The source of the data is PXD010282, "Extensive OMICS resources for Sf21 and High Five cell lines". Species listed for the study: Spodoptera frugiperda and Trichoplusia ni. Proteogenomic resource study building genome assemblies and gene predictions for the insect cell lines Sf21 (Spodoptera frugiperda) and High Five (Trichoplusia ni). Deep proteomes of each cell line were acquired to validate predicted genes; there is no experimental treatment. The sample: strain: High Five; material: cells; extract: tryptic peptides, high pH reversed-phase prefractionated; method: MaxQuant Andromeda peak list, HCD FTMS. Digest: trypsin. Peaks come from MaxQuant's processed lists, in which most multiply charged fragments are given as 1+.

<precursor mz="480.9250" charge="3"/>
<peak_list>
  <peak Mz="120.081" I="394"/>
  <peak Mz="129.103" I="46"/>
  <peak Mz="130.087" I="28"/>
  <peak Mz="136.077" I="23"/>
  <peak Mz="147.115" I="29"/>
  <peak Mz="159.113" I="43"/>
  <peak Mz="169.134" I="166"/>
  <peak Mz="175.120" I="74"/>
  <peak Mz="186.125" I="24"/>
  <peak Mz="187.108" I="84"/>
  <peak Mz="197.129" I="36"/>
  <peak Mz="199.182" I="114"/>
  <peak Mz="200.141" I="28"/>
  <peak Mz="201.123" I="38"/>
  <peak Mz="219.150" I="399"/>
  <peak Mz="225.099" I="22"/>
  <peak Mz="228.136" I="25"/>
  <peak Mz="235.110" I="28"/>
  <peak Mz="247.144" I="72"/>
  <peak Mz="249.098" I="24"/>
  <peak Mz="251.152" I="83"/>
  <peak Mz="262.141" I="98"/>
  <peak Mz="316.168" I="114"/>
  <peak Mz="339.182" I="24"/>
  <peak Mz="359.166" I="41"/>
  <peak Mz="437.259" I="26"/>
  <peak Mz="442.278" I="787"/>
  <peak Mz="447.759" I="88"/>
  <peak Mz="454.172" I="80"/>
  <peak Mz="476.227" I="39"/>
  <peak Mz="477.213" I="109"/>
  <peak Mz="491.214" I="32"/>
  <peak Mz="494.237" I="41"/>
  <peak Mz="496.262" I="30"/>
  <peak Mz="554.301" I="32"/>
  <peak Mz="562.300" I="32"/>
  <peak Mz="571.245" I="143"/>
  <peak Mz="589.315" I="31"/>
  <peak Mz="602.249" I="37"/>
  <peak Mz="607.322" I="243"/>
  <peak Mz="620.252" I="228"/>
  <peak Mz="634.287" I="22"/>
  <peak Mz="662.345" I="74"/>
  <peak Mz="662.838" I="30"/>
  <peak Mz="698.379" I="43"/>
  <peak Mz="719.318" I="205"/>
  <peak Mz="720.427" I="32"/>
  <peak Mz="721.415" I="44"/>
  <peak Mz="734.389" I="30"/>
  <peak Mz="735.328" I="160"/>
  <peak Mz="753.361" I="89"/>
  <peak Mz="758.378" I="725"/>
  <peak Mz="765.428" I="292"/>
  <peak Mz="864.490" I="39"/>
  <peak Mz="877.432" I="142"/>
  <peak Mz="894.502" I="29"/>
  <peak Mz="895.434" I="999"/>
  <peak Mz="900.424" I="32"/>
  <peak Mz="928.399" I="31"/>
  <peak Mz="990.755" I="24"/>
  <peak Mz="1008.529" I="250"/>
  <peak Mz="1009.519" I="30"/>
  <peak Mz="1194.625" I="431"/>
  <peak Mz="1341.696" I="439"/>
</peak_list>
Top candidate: VFSVLHSNDPVAR (99%)
Mods: none; Molecular formula: C64H101N19O19; Error: +0.7 ppm; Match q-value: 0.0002; Measured neutral mass: 1439.753 Da; Order not shown by the fragments: S7-D9, P10-A12
Peaks accounted for:
immonium F: 120.081
int(SV-CO): 159.113
int(PV-CO): 169.134
y1: 175.120
int(SV): 187.108
int(PV): 197.129
a2: 219.150
int(HS): 225.099
int(FS): 235.110
b2: 247.144
int(LH): 251.152
b3-H2O: 316.168
y4: 442.278
int(HSND): 454.172
y10(2+): 554.301
y12-H2O(2+): 662.345
y12-NH3(2+): 662.838
y7: 758.378
y8-H2O: 877.432
y8: 895.434
y9: 1008.529
y11: 1194.625
y12: 1341.696